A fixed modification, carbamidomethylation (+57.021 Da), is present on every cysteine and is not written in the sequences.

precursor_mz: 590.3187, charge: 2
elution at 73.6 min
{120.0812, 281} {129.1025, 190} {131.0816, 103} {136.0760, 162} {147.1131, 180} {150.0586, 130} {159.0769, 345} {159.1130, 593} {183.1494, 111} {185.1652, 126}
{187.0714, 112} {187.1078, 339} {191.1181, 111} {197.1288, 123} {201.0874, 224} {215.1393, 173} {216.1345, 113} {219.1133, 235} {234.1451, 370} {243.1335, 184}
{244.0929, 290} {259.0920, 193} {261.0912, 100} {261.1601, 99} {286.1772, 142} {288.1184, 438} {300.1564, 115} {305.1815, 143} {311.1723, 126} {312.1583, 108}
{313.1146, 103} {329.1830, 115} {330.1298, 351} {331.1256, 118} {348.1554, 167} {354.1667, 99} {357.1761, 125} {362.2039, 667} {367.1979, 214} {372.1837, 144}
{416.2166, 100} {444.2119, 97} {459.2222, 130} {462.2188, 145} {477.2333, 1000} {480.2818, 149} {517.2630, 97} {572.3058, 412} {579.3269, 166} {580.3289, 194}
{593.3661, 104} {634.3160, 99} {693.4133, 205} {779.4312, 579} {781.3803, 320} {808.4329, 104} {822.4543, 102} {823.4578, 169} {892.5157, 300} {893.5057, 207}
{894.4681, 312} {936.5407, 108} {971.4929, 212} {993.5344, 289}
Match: TGEIGEILGYK (confidence 99%)
Chemical formula: C53H86N12O18 | Theoretical neutral mass: 1178.6183 Da | Precursor error: +3.8 ppm | Stretches of unproven order: T1-G2, G5-E6, G9-Y10
Fragment matches: 129.1025 y1-H2O, 131.0816 a2, 136.0760 immonium Y, 147.1131 y1, 159.0769 b2, 288.1184 b3, 367.1979 y3, 480.2818 y4, 593.3661 y5, 779.4312 y7, 892.5157 y8

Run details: Species sampled: Moorella thermoacetica ATCC 39073. Protein digestion was performed with trypsin. Mass spectrometer Orbitrap Fusion Lumos, fragmentation HCD.